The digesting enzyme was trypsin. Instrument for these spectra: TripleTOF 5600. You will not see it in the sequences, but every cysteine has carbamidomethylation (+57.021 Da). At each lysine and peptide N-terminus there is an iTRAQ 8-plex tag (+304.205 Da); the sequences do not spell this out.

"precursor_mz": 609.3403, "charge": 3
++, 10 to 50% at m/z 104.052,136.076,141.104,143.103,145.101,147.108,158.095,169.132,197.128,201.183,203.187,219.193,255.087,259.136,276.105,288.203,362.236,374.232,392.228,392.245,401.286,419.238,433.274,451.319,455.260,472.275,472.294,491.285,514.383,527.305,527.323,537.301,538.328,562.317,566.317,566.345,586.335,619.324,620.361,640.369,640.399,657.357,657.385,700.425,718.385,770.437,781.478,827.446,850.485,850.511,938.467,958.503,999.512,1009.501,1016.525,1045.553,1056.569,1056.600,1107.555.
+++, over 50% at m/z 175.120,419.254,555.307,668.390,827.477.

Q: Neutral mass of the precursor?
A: 1824.999 Da, found by subtracting 1.00728 from the m/z and multiplying the difference by 3.

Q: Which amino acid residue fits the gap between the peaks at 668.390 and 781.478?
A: Here the gap is 113.088, a match for leucine or isoleucine (L/I) with its residue mass of 113.084.

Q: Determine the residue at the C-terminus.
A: Arginine, i.e. R.

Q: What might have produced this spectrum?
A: SYLLSMGIANPVTR
How sure: 0.99
Lower-ranked matches: none close

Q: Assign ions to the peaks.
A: 104.052 is Imm-M, 136.076 is Imm-Y, 158.095 is y1-NH3, 169.132 is int. PV-CO, 175.120 is y1, 197.128 is int. PV, 259.136 is y2-NH3, 392.245 is b1, 455.260 is y4-NH3, 472.294 is y4, 527.305 is a2, 537.301 is b2-H2O, 555.307 is b2, 586.335 is y5, 640.399 is a3, 657.357 is y6, 668.390 is b3, 770.437 is y7, 781.478 is b4, 827.477 is y8, 850.485 is b5-H2O, 958.503 is y9, 1045.553 is y10, 1056.569 is b7

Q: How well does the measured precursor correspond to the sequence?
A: The theoretical m/z is 609.3431, which gives an error of -4.6 ppm.

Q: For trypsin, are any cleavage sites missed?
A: No site was missed.